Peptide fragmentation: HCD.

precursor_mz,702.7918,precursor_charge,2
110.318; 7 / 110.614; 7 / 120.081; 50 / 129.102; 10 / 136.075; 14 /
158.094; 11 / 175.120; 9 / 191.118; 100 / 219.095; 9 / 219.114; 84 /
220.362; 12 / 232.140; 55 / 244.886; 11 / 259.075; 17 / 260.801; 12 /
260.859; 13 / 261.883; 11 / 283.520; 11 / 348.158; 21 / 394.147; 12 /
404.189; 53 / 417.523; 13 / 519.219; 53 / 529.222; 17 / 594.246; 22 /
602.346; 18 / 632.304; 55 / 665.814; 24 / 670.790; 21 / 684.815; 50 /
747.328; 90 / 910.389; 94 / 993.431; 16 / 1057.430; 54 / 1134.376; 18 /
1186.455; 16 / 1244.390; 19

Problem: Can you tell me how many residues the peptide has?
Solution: 12 residues long.

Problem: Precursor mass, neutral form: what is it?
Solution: In daltons, 1403.569, from (m/z − 1.00728) × 2.

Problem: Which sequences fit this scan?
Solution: AFEM(ox)YDLDGDGR
Match confidence: 0.99

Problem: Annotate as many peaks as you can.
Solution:
Imm-F	120.081
Imm-Y	136.075
y1-NH3	158.094
y1	175.120
a2	191.118
b2	219.114
y2	232.140
b3	348.158
y4	404.189
y5	519.219
y9++	529.222
y6	632.304
p-CH4SO++	670.790
y7	747.328
y8	910.389
y9-CH4SO	993.431
y9	1057.430
y10	1186.455

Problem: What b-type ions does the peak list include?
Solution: b2 and b3.

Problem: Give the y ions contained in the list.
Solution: y1, y2, y4, y5, y6, y7, y8, y9 and y10.

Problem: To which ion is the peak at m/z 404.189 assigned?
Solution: m/z 404.189 is y4: the last 4 residues (GDGR), charge 1+.